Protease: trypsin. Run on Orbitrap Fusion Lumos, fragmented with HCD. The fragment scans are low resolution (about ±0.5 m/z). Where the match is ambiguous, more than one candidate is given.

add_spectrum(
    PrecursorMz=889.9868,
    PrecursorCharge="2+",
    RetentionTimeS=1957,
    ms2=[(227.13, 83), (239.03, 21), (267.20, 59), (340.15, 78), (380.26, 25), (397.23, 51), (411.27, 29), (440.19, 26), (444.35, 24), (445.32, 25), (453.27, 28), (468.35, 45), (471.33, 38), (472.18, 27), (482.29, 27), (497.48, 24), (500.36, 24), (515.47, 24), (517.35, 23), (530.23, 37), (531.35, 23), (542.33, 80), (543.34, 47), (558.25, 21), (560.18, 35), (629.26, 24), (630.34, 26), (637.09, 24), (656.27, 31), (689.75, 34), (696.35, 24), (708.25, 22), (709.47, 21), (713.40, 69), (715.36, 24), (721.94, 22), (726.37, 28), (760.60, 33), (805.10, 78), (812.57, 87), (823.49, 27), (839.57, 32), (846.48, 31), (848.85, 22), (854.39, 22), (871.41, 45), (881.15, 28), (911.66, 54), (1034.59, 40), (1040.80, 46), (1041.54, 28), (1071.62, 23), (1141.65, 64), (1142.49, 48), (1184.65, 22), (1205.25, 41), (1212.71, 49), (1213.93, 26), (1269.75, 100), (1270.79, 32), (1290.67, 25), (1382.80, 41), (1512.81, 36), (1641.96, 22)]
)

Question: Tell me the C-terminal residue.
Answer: Lysine, symbol K.

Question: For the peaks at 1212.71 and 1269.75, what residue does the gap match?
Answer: A difference of 57.04 is observed; it matches glycine (G), residue mass 57.02.

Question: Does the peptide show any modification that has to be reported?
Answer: None.

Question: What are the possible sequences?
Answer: VAPELGATEVVGNPNIAK
Probability: 99%

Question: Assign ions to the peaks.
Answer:
y13	1269.75
y8	812.57
y5	542.33
y16^2	805.10
y7	713.40
y11	1141.65
y9	911.66
b4	397.23
y12	1212.71
y11 M+1	1142.49
y10	1040.80
y14	1382.80
y13 M+1	1270.79
y6	656.27
precursor-18^2	881.15
a5	482.29
b4-17	380.26
y4	445.32
y7-17	696.35